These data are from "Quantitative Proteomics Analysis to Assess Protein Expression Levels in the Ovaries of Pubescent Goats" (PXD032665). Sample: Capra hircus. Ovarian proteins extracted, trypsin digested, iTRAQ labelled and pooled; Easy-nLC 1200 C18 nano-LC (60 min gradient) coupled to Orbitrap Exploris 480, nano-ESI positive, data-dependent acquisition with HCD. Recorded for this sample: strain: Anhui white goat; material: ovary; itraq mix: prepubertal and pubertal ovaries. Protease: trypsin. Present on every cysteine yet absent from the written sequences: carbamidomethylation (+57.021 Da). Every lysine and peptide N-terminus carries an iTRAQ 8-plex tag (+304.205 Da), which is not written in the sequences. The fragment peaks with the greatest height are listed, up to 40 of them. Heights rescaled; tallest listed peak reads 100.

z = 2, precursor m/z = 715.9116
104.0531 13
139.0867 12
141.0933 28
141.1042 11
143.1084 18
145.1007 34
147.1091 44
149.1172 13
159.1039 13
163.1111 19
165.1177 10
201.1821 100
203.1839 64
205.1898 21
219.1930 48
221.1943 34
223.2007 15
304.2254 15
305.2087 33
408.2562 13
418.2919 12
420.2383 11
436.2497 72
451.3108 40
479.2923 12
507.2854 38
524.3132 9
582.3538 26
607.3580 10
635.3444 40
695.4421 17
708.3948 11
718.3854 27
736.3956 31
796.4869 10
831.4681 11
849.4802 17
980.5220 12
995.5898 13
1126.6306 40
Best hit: MAQTIMK [0.90]
Mods: only the fixed ones
Formula: C48[13C]14H111N15[15N]2O16S2
Calculated mass: 1429.8247 Da
Precursor error: -11.2 ppm
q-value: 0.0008
Order not fixed by the main ion series: none
Peak identities:
y(1): 451.3108
y(2): 582.3538
y(3): 695.4421
y(4): 796.4869
y(6): 995.5898
b(1): 436.2497
b(2): 507.2854
b(3): 635.3444
b(4): 736.3956
b(5): 849.4802
b(6): 980.5220
b(4)-H2O: 718.3854
b(5)-H2O: 831.4681
a(1): 408.2562
a(2): 479.2923
a(3): 607.3580
a(4): 708.3948
M immonium: 104.0531
tag ion: 305.2087